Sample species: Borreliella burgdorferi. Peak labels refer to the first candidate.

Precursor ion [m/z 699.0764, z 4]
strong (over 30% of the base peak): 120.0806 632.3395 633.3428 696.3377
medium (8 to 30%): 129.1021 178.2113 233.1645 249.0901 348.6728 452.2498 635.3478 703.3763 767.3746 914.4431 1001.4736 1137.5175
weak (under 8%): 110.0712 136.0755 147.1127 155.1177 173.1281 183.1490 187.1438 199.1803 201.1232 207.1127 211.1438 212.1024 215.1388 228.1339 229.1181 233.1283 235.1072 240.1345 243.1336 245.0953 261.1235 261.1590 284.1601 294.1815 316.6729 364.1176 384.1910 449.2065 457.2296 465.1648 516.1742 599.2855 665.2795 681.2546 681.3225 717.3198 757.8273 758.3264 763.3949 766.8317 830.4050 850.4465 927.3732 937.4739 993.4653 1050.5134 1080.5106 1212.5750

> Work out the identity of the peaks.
[(147.1127, "y1+"), (294.1815, "y2+"), (452.2498, "y4+"), (599.2855, "y5+"), (696.3377, "y6+"), (348.6728, "y6++"), (767.3746, "y7+"), (384.1910, "y7++"), (914.4431, "y8+"), (1001.4736, "y9+"), (201.1232, "b2+"), (449.2065, "b4+"), (665.2795, "b6+"), (927.3732, "b8+"), (766.8317, "b13++"), (129.1021, "y1-H2O+"), (632.3395, "y6-CH4SO+"), (316.6729, "y6-CH4SO++"), (703.3763, "y7-CH4SO+"), (850.4465, "y8-CH4SO+"), (937.4739, "y9-CH4SO+"), (284.1601, "b3-H2O+"), (757.8273, "b13-H2O++"), (173.1281, "a2+"), (207.1127, "int(FS-CO)"), (233.1645, "int(LF-CO)"), (235.1072, "int(FS)"), (245.0953, "int(PM[Oxidation])"), (249.0901, "int(TM[Oxidation])"), (261.1590, "int(LF)"), (364.1176, "int(M[Oxidation]TD)"), (465.1648, "int(TM[Oxidation]TD)"), (120.0806, "F immonium"), (758.3264, "b13-H2O++ isotope")]

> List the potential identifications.
- ISTM[Oxidation]TDFDFNKESLFSFAPM[Oxidation]TGFK 99%